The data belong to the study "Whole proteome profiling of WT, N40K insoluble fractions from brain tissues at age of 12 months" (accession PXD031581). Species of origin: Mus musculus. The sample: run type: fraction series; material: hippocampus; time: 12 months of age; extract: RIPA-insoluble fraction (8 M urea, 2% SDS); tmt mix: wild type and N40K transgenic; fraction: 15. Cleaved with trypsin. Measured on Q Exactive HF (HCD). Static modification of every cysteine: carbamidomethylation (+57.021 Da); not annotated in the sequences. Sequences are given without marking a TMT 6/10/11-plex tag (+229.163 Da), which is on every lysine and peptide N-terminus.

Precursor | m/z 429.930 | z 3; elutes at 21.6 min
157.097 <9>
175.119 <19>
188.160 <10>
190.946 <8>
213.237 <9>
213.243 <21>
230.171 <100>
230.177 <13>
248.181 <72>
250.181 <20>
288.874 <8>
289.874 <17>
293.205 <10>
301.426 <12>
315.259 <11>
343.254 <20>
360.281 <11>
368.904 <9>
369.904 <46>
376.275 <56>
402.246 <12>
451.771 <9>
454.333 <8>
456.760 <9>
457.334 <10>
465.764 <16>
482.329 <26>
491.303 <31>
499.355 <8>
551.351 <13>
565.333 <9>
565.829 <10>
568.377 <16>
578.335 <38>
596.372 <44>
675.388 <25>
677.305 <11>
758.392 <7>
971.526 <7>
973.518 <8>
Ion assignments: 376.275 is y1, 491.303 is y2, 578.335 is y3, 675.388 is y4, 343.254 is b1, 499.355 is b2, 250.181 is b2++, 456.760 is b6++, 482.329 is b2-NH3, 596.372 is b3-NH3, 315.259 is a1, 230.171 is tag ion
Potential peptides:
* LRNPSDK (prob. 0.99)
Mods: only the fixed ones; Bond coverage: 6 of 6; Taxon: Mus musculus